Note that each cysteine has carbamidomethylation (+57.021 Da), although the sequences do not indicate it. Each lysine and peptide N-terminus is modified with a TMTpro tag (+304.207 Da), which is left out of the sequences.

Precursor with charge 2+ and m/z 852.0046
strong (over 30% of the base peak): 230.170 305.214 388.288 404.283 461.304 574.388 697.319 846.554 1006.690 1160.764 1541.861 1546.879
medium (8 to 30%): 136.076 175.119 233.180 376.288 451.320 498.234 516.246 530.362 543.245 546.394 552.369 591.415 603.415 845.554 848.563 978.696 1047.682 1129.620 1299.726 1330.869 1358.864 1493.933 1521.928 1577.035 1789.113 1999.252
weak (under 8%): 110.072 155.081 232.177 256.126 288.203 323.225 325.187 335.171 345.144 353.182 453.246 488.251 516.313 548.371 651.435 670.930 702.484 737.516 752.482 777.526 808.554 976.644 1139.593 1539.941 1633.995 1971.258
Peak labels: imm. Y = 136.076, int(PG) = 155.081, intact tag = 305.214, y2 = 345.144, int(PGPT) = 353.182, a1 = 376.288, b1 = 404.283, b2 = 461.304, int(PGPTY) = 516.246, int(KP) = 530.362, y4 = 543.245, a3 = 546.394, b3 = 574.388, int(GIK) = 603.415, b8-H2O^2 = 670.930, y6 = 697.319, a4 = 978.696, b4 = 1006.690, y7 = 1129.620, b6 = 1160.764, y9 = 1299.726, a8 = 1330.869, b8 = 1358.864, a9 = 1493.933, b9 = 1521.928
Suggested sequence: VGIKPGPTYY
Confidence: 99%
Modified residues: only the fixed ones | Chemical formula: C69[13C]14H129N13[15N]4O20 | Calculated mass: 1701.9951 Da | Mass error: -0.3 ppm | Explained intensity: 53% | Protein match: Ribonuclease T2 (RNASET2, A0A9F2WHH6) | Protein positions: 153-162 | Measured neutral mass: 1701.995 Da | Termini: one end was not made by the enzyme | Order not fixed by the main ion series: P5-G6, P7-T8

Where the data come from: This sample is of Python bivittatus origin. Experimental condition: material: heart ventricle tissue; mixed: pooled feeding timepoints (TMT multiplex). Digestion of the proteins employed trypsin. The measurements were made on Q Exactive HF-X. Multiply charged fragments may be listed at their singly charged m/z, since the data were charge-deconvoluted.